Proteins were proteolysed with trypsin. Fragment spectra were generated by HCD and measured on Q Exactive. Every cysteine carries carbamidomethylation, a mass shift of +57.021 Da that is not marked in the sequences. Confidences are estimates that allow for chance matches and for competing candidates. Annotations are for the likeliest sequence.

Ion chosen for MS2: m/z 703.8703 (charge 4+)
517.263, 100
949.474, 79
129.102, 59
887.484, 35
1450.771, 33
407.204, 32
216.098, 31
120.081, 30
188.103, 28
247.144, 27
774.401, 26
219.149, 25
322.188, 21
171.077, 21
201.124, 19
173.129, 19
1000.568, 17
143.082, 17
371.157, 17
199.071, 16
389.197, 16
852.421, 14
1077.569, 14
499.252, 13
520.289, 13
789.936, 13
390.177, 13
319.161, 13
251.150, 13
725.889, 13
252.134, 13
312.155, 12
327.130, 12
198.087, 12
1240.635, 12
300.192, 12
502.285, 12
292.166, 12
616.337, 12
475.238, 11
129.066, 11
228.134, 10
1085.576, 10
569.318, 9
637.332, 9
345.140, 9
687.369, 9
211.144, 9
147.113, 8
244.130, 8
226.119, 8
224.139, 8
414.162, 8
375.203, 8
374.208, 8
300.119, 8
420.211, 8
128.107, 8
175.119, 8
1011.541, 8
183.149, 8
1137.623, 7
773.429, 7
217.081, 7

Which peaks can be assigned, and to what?
175.119: y1 +R, 322.188: y2 +F, 226.119: y3(2+) +E, 637.332: y5 +SV, 852.421: y7 +SQ, 949.474: y8 +P, 475.238: y8(2+), 1077.569: y9 +K, 1240.635: y10 +Y, 1450.771: y12 +PI, 725.889: y12(2+), 789.936: y13(2+) +K, 1011.541: y17(2+), 216.098: b2 +NT, 345.140: b3 +E, 198.087: b2-H2O, 199.071: b2-NH3, 327.130: b3-H2O, 414.162: b4-H2O, 188.103: a2, 300.192: SIV internal, 374.208: PIY internal, 375.203: FVQ internal, 499.252: PSQSV internal, 120.081: Imm-F

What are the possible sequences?
NTESIVFVQTDKPIYKPSQSVEFR 99%

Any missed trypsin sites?
No site was missed.

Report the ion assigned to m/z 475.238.
That peak, m/z 475.238, is y8(2+): the last 8 residues (PSQSVEFR), charge 2+.

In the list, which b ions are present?
b2 and b3.